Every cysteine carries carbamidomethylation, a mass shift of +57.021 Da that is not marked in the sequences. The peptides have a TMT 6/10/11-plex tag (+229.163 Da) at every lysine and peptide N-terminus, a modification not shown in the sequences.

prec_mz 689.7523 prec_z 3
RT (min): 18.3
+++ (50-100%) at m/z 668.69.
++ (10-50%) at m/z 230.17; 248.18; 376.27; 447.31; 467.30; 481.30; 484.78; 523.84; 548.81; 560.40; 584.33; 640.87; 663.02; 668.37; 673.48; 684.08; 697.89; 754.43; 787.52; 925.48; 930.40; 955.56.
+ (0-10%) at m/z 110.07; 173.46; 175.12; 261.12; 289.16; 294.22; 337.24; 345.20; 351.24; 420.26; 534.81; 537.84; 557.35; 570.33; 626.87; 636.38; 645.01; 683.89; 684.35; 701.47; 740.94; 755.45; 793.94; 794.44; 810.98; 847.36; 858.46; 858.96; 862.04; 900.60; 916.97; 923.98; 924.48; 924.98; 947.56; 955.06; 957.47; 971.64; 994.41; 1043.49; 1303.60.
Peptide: DKHEQALNILAK
Conf.: 0.99
Molecular formula: C84[13C]12H162N21[15N]3O25
Error: -5.1 ppm
Explained intensity: 40%
Bond coverage: 10 of 11
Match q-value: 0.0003
From protein: Major facilitator superfamily (MFS) profile domain-containing protein (CTHT_0057310, G0SCI1)
Species: Chaetomium thermophilum
Identified fragments: 110.07: immonium H, 230.17: intact tag, 337.24: y4++, 345.20: b1, 376.27: y1, 420.26: b3++, 447.31: y2, 484.78: b4++, 548.81: b5++, 560.40: y3, 584.33: b6++, 640.87: b7++, 673.48: y4, 684.08: prec-NH3+++, 697.89: b8++, 754.43: b9++, 787.52: y5, 810.98: b10++, 862.04: y11++, 900.60: y6, 971.64: y7

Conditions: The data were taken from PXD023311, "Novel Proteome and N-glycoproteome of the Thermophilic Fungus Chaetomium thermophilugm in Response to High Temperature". This sample is of Thermochaetoides thermophila origin. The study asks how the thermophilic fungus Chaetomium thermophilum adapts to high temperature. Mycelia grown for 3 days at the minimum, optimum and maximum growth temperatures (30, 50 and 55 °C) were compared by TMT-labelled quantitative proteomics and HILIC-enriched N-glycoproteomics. enzyme=trypsin. Spectra were acquired by HCD fragmentation; the instrument was Q Exactive Plus.